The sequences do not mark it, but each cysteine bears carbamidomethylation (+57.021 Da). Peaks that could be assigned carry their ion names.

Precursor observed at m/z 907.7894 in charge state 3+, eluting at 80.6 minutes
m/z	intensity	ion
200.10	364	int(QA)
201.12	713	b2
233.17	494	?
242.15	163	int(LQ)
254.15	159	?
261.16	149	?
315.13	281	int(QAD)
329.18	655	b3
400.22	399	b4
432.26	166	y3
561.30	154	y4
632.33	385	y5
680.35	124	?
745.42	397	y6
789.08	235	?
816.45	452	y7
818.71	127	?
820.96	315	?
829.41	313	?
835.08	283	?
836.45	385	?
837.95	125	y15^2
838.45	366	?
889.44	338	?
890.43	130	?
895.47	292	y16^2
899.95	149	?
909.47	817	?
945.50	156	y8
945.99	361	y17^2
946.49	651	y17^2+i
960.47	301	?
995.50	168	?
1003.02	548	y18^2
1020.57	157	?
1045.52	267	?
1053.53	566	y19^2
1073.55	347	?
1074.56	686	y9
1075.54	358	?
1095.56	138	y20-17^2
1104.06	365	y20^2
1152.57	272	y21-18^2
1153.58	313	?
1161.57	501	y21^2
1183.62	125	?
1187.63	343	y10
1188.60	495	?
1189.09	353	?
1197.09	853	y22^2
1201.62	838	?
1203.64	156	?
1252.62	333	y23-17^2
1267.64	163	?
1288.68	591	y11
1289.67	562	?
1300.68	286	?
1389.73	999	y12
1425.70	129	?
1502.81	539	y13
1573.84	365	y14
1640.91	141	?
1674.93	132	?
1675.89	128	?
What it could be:
1) SLQADTTNTDTALTTLEEALAEKER (99%)
PTMs: none
Formula: C112H189N31O47
Precursor mass error: +4.1 ppm
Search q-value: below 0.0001
Source protein: ELKS/Rab6-interacting/CAST family member 1 (ERC1, Q8IUD2)
Residues: 603-627
Taxon: Homo sapiens
Precursor neutral mass: 2720.346 Da

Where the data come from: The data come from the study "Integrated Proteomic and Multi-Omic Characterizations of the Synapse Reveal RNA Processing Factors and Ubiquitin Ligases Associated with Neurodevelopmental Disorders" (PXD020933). The study covers Homo sapiens and Mus musculus. Conditions of this sample: strain: hiPSC-derived induced neurons; material: induced neurons; time: 3 weeks; extract: postsynaptic density fraction. The enzyme used for digestion was trypsin. Mass spectrometer Q Exactive, fragmentation HCD.